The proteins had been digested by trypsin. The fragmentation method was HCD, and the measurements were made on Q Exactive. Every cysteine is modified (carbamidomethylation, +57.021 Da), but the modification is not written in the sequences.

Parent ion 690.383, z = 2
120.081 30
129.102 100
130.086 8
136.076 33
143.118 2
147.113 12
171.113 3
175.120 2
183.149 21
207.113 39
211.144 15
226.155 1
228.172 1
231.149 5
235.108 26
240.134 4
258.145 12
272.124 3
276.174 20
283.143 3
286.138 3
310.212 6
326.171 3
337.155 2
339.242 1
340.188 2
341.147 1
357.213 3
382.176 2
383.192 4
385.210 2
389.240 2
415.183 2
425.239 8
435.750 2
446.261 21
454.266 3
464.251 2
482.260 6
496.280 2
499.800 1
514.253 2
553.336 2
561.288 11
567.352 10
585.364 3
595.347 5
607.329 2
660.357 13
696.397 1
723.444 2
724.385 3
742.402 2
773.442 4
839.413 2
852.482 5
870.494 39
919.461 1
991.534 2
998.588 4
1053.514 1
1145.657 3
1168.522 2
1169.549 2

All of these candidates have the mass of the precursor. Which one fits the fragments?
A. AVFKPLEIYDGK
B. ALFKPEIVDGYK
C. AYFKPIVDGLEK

Selected: C, AYFKPIVDGLEK. In terms of matched b and y ions, the counts are 2 for A, 1 for B and 15 for C.

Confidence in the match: 99%
Ions assigned: 120.081 -> immonium F | 129.102 -> y1-18 | 130.086 -> y1-17 | 136.076 -> immonium Y | 143.118 -> int(GL-28) | 147.113 -> y1 | 171.113 -> int(GL) | 183.149 -> int(PI-28) | 207.113 -> a2 | 211.144 -> int(PI) | 226.155 -> int(KP) | 235.108 -> b2 | 258.145 -> y2-18 | 272.124 -> int(VDG) | 286.138 -> int(DGL) | 310.212 -> int(PIV) | 339.242 -> int(KPI) | 382.176 -> b3 | 385.210 -> int(IVDG) | 389.240 -> y3 | 415.183 -> int(DGLE) | 425.239 -> int(PIVD) | 435.750 -> y8^2 | 446.261 -> y4 | 482.260 -> int(PIVDG) | 499.800 -> y9^2 | 561.288 -> y5 | 595.347 -> int(PIVDGL) | 607.329 -> b5 | 660.357 -> y6 | 773.442 -> y7 | 852.482 -> y8-18 | 870.494 -> y8 | 991.534 -> b9 | 998.588 -> y9 | 1145.657 -> y10